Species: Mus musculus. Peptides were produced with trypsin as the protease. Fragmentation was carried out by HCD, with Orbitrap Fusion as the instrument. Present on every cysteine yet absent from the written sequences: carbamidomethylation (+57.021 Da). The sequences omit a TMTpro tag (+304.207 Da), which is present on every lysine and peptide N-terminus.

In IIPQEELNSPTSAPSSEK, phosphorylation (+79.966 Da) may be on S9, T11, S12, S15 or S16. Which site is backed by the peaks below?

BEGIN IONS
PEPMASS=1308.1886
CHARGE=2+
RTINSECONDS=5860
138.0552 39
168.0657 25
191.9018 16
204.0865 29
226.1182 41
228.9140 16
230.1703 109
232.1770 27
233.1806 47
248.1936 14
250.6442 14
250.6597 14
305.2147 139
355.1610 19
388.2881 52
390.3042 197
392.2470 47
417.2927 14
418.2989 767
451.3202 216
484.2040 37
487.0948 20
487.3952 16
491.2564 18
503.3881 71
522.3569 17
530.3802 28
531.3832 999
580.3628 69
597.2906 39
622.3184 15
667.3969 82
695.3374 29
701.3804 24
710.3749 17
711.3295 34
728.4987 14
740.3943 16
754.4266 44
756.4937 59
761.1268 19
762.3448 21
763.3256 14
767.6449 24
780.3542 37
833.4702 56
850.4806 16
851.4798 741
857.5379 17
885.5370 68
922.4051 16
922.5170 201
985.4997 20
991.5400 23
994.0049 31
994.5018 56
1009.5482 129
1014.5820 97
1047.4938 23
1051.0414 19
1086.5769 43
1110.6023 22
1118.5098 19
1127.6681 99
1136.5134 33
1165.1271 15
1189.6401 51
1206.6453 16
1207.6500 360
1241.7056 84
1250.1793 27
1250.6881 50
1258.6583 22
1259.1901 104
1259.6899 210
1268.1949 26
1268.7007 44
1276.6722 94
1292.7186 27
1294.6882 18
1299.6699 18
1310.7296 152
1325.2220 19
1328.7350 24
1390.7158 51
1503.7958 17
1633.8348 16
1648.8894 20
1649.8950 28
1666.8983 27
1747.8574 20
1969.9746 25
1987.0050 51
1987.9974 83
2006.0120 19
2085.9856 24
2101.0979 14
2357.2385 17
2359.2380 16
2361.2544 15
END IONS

Looking at y(8) at 1110.6023 and y(9) at 1207.6500, the match is with S9, not with T11. Judged by y(7) at 1009.5482, y(8) at 1110.6023 and y(9) at 1207.6500, the fit is to S9 and not to S12. Localization to S9 is in line with y(5) at 851.4798, y(6) at 922.5170 and y(9) at 1207.6500; localization to S15 is not. S9 carries the modification: IIPQEELNS(+79.97)PTSAPSSEK.

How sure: secure, 99%
Matched peaks:
- PQ internal, 226.1182
- tag ion, 305.2147
- PQE internal, 355.1610
- a(1), 390.3042
- b(1), 418.2989
- y(1), 451.3202
- PQEE internal, 484.2040
- a(2), 503.3881
- b(2), 531.3832
- y(2), 580.3628
- PQEEL internal, 597.2906
- y(3), 667.3969
- PQEELN internal, 711.3295
- a(4), 728.4987
- y(4), 754.4266
- b(4), 756.4937
- y(5)-18, 833.4702
- y(5), 851.4798
- a(5), 857.5379
- b(5), 885.5370
- y(6), 922.5170
- y(7)-18, 991.5400
- y(16)-98^2+, 994.0049
- y(16)-98^2+ M+1, 994.5018
- y(7), 1009.5482
- b(6), 1014.5820
- y(8), 1110.6023
- b(7), 1127.6681
- y(9)-18, 1189.6401
- y(9), 1207.6500
- b(8), 1241.7056
- prec-98^2+, 1259.1901
- prec-98^2+ M+1, 1259.6899
- y(10)-98, 1276.6722
- prec-17^2+, 1299.6699
- b(9)-98, 1310.7296
- y(12)-98, 1503.7958
- b(13)-98, 1666.8983
- b(13)-17, 1747.8574
- y(16)-98, 1987.0050
- y(16)-98 M+1, 1987.9974